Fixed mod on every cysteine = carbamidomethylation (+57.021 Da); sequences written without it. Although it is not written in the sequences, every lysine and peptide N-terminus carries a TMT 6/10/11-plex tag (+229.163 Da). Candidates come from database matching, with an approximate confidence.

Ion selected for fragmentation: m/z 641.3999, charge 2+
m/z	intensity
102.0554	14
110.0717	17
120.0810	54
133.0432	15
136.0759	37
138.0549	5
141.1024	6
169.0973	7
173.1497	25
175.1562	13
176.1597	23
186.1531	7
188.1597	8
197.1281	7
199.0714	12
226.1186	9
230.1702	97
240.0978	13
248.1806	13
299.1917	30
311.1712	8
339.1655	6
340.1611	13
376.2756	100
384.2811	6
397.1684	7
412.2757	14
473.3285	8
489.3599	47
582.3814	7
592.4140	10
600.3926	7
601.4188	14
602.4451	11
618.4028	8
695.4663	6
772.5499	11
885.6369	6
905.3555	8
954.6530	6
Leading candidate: S[+79.9663]ILGILK
Match confidence: 0.65
Lower-ranked matches: S[+79.9663]IIGLLK 0.10; S[+79.9663]LLGLIK 0.10; S[+79.9663]LLGILK 0.10
Ion assignments (best match): 230.1702 -> cleaved tag, 376.2756 -> y1, 397.1684 -> b1, 412.2757 -> b2-H3PO4, 489.3599 -> y2, 582.3814 -> b4-H3PO4, 592.4140 -> parent-H3PO4++, 602.4451 -> y3, 695.4663 -> b5-H3PO4, 772.5499 -> y5, 885.6369 -> y6

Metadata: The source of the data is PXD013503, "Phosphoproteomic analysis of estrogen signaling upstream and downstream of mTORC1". Species of origin: Homo sapiens. The sample: strain: MCF-7; material: cells; mixed conditions: estrogen; estrogen plus rapamycin. The data come from Q Exactive.